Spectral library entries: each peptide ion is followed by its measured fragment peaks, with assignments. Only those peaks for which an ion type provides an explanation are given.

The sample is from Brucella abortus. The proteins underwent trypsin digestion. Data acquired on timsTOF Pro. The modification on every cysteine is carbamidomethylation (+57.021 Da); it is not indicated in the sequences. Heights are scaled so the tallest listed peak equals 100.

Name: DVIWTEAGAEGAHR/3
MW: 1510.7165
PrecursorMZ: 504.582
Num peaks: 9
285.143 49 y5++
384.690 51 y8++
440.236 87 y4+
569.284 100 y5+
640.316 29 y6+
679.333 29 y7-H2O+
697.339 22 y7+
897.416 84 y9+
998.465 9 y10+
Chance of being right: 0.99

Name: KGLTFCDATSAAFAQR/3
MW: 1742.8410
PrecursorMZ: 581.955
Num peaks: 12
374.210 21 y3+
400.253 28 b4+
497.735 19 b9++
521.282 100 y4+
575.952 15 parent-H2O+++
592.321 99 y5+
663.361 74 y6+
732.371 12 y7-H2O+
750.387 21 y7+
822.385 18 b7+
851.441 15 y8+
893.416 50 b8+
Chance of being right: 0.99

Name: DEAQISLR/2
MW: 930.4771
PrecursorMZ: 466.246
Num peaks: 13
245.077 15 b2+
271.173 12 y2-NH3+
316.112 6 b3+
344.212 12 y6++
358.206 13 y3-NH3+
375.232 57 y3+
470.310 7 y4-H2O+
488.317 100 y4+
599.354 35 y5-NH3+
616.376 70 y5+
670.381 29 y6-NH3+
687.415 84 y6+
798.439 7 y7-H2O+
Chance of being right: 0.99

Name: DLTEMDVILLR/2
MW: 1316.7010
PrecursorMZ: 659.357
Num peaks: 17
229.117 24 b2+
312.149 23 b3-H2O+
330.163 57 b3+
376.117 21 internal EMD
401.285 100 y3+
441.206 14 b4-H2O+
459.208 9 b4+
477.165 19 internal TEMD
514.367 12 y4+
536.292 33 y9-H2O++
613.441 76 y5+
710.459 16 y6-H2O+
728.469 57 y6+
859.511 93 y7+
917.419 8 b8+
988.551 52 y8+
1089.606 89 y9+
Chance of being right: 0.99

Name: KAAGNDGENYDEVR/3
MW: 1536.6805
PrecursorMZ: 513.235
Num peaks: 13
271.181 24 b3+
274.186 25 y2+
310.188 41 b4-H2O+
403.237 44 y3+
442.246 52 b5+
500.243 41 y4-H2O+
518.267 86 y4+
557.264 49 b6+
614.286 50 b7+
681.317 74 y5+
778.336 31 y6-NH3+
795.362 100 y6+
907.378 23 y7-NH3+
Chance of being right: 0.99